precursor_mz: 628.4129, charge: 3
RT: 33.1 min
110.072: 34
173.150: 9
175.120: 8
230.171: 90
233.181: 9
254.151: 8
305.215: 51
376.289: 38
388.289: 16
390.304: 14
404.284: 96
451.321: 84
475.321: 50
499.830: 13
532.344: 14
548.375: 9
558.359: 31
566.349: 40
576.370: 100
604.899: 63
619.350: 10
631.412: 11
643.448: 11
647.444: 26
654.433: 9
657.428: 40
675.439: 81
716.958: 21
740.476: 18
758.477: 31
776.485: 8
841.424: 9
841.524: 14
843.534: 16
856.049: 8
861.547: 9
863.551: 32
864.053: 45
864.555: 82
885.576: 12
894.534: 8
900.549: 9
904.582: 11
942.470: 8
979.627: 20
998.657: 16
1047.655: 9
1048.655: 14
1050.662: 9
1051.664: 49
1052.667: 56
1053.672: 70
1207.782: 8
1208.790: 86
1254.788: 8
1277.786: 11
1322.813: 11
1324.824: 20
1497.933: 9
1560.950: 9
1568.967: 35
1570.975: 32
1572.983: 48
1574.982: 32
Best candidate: [+304.2071]-VATVPIK[+304.2071]DK[+304.2071] - 0.99
Modified residues: a TMTpro tag on the N-terminus, a TMTpro tag on K7 and a TMTpro tag on K9
Calculated monoisotopic mass: 1882.2073 Da
Cleavages seen: 7 of 8
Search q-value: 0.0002
Organism: Mus musculus
Order not shown by the fragments: P5-I6
Labelled peaks: y1 (451.32) | y2 (566.35) | y3 (998.66) | y3++ (499.83) | y5 (1208.79) | y5++ (604.90) | y6++ (654.43) | y8++ (740.48) | b1 (404.28) | b2 (475.32) | b3 (576.37) | b4 (675.44) | b6 (885.58) | b8++ (716.96) | b3-H2O (558.36) | b4-H2O (657.43) | a1 (376.29) | a3 (548.38) | a4 (647.44) | int(PIK[+304.2071]) (643.45) | int(PIK[+304.2071]D) (758.48) | tag ion (305.22)

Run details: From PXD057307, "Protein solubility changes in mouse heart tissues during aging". This sample is of Mus musculus origin. Sample conditions: material: heart tissue; fraction: 31. For digestion, trypsin was used. Instrument and fragmentation method: Q Exactive HF, HCD.